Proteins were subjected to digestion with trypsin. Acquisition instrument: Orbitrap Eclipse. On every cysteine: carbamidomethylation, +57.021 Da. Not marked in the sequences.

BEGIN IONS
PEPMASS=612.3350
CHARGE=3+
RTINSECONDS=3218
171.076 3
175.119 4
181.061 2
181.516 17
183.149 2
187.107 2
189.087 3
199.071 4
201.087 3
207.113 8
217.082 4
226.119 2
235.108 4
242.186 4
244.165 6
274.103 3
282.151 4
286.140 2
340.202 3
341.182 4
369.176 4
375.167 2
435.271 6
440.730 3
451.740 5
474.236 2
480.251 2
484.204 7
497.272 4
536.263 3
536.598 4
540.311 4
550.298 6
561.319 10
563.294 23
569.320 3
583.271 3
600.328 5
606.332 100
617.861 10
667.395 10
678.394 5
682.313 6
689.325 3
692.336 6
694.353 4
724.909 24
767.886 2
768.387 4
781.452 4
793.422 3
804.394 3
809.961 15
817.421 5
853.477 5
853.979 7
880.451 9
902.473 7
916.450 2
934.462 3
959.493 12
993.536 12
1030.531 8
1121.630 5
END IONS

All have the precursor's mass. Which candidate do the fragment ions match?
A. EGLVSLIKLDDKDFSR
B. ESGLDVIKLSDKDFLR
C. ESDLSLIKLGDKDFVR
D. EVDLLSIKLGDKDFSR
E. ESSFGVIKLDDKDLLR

B

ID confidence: very strong
Peak assignments: 175.119 is y1, 189.087 is a2, 199.071 is b2-H2O, 217.082 is b2, 242.186 is int(IK), 274.103 is b3, 286.140 is int(GLD), 369.176 is b4-H2O, 435.271 is y3, 440.730 is y7²⁺, 484.204 is b5-H2O, 497.272 is y8²⁺, 540.311 is y14³⁺, 550.298 is y4, 561.319 is y9²⁺, 569.320 is y15³⁺, 583.271 is b6-H2O, 606.332 is p-H2O³⁺, 617.861 is y10²⁺, 667.395 is y11²⁺, 678.394 is y5, 724.909 is y12²⁺, 781.452 is y13²⁺, 793.422 is y6, 809.961 is y14²⁺, 853.477 is y15²⁺, 853.979 is y15²⁺ isotope, 880.451 is y7, 993.536 is y8, 1121.630 is y9